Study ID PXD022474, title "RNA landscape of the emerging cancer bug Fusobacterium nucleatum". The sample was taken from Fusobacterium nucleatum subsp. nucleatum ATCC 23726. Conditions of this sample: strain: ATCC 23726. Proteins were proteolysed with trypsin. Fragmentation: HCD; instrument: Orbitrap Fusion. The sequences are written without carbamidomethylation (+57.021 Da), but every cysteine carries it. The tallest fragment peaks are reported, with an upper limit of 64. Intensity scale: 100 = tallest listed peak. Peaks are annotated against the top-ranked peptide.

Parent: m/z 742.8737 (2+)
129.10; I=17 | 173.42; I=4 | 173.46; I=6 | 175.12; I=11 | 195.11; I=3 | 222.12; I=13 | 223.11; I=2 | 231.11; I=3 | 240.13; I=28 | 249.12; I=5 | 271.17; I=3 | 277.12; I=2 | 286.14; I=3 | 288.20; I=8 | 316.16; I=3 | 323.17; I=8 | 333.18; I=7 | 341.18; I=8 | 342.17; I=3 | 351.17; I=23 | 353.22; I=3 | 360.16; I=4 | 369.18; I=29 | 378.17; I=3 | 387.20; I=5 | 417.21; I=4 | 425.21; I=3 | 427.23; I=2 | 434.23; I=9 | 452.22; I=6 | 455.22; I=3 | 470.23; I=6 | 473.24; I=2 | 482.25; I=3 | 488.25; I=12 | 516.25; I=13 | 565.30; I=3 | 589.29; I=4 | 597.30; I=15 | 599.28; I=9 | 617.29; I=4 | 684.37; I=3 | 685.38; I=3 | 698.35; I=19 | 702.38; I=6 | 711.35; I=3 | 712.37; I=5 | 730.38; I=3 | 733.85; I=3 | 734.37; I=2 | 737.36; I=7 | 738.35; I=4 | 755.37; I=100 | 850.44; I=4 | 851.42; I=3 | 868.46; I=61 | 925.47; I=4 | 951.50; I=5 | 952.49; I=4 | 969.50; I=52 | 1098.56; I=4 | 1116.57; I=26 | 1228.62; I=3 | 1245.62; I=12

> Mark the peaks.
y(1)+: 175.12
y(4)+: 434.23
y(5)+: 597.30
y(6)+: 698.35
y(7)+: 755.37
y(8)+: 868.46
y(9)+: 969.50
y(10)+: 1116.57
y(11)+: 1245.62
b(2)+: 240.13
b(3)+: 369.18
b(4)+: 516.25
b(5)+: 617.29
b(6)+: 730.38
y(3)-NH3+: 316.16
y(4)-NH3+: 417.21
y(7)-H2O+: 737.36
y(7)-NH3+: 738.35
y(8)-H2O+: 850.44
y(8)-NH3+: 851.42
y(9)-H2O+: 951.50
y(9)-NH3+: 952.49
y(10)-H2O+: 1098.56
b(2)-H2O+: 222.12
b(2)-NH3+: 223.11
b(3)-H2O+: 351.17
b(5)-H2O+: 599.28
b(6)-H2O+: 712.37
a(3)+: 341.18
a(4)+: 488.25
a(6)+: 702.38
parent-H2O++: 733.85
parent-NH3++: 734.37
FT-H2O internal: 231.11
FT internal: 249.12
EF internal: 277.12
EFT-H2O internal: 360.16
EFT internal: 378.17

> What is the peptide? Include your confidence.
(-17.03)-QKEFTLGTYTGTR 99%

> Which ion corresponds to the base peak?
Ion: y(7)+. m/z: 755.37. Corresponds to the last 7 residues (GTYTGTR), charge 1+.